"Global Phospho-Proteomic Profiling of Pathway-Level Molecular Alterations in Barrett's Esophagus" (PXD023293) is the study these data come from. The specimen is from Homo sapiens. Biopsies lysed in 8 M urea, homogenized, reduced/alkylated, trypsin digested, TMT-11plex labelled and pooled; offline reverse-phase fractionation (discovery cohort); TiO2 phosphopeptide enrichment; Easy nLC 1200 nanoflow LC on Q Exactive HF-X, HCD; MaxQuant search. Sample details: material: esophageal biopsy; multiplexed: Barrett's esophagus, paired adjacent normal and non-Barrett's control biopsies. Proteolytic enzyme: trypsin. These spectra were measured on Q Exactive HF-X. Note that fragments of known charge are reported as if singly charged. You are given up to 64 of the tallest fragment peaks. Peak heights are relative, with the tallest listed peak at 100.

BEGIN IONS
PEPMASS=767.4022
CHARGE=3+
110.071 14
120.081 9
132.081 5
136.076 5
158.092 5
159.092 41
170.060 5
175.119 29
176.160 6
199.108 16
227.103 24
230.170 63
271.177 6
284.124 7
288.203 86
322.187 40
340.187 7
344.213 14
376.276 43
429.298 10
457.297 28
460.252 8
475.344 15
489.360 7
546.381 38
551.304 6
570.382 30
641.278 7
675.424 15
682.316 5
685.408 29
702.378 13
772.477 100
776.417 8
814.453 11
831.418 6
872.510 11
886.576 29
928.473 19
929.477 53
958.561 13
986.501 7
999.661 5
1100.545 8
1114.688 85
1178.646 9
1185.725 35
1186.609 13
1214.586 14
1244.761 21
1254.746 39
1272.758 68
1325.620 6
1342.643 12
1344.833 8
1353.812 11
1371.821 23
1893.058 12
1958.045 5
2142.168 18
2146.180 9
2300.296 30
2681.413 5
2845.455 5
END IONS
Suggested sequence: (+229.16)-NLIDEDGNNQWPEGLK(+229.16)
Estimated confidence: high
Mods: a TMT 6/10/11-plex tag on the N-terminus and a TMT 6/10/11-plex tag on K16 | Precursor error: -0.1 ppm | Explained intensity: 41% | Bonds covered: 15 of 15 | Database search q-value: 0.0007 | Protein match: Importin-5 (IPO5, O00410) | Protein positions: 119-134 | Observed mass: 2299.185 Da
Matched peaks:
159.09 imm. W
230.17 cleaved tag
284.12 internal PEG
344.21 b1
376.28 y1
429.30 a2
457.30 b2
489.36 y2
546.38 y3
570.38 b3
675.42 y4
685.41 b4
772.48 y5
814.45 b5
929.48 b6
958.56 y6
986.50 b7
1100.55 b8
1214.59 b9
1325.62 b10-NH3
1342.64 b10